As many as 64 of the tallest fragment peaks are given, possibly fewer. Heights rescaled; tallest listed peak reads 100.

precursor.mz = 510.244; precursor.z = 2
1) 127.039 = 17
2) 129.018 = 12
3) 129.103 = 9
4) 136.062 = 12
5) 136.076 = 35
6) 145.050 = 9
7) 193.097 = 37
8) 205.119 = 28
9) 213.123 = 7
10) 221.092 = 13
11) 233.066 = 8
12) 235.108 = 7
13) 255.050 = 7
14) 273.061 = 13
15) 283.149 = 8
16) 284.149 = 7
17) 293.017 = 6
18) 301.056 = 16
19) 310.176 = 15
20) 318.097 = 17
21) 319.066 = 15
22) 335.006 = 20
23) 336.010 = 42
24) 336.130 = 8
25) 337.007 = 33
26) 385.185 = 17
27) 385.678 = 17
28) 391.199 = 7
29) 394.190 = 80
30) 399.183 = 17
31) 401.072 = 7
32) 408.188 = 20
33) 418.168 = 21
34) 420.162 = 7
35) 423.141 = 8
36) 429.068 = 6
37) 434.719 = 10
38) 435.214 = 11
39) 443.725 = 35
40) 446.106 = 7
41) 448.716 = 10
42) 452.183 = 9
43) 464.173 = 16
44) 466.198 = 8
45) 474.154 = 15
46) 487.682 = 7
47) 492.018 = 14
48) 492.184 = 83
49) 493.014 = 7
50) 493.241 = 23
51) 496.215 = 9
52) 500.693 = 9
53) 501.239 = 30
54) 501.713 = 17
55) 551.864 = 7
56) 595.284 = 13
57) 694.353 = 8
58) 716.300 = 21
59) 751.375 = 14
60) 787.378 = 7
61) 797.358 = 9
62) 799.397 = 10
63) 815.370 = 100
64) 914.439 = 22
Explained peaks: y2 +VS = 205.119, y7 = 799.397, b2 +GY = 221.092, b6 = 716.300, b7 +V = 815.370, b7 2+ = 408.188, b8 +V = 914.439, y7-H2O 2+ = 391.199, b7-H2O = 797.358, b7-H2O 2+ = 399.183, b8-H2O 2+ = 448.716, a2 = 193.097, a7 = 787.378, precursor-H2O 2+ = 501.239, internal TEHQ = 496.215, imm(Y) = 136.076
Best candidate: GYTEHQVVS
Est. probability: 0.95
PTMs: none
Share of listed intensity explained: 33%
From protein: Glyceraldehyde-3-phosphate dehydrogenase (GAPDH, P04406)
Position in protein: 275-283
Precursor neutral mass: 1018.473 Da
Residues the ladder does not order: G1-Y2, T3-Q6

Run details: Organism of origin: Homo sapiens. Experimental condition: strain: A375; material: melanoma cells; genotype: wild type; extract: MHC class I immunopeptides (mild acid elution); method: Orbitrap Astral, data dependent acquisition. Was there a digestion step? No, the peptides were measured without protease treatment. Tandem mass spectra were obtained by HCD.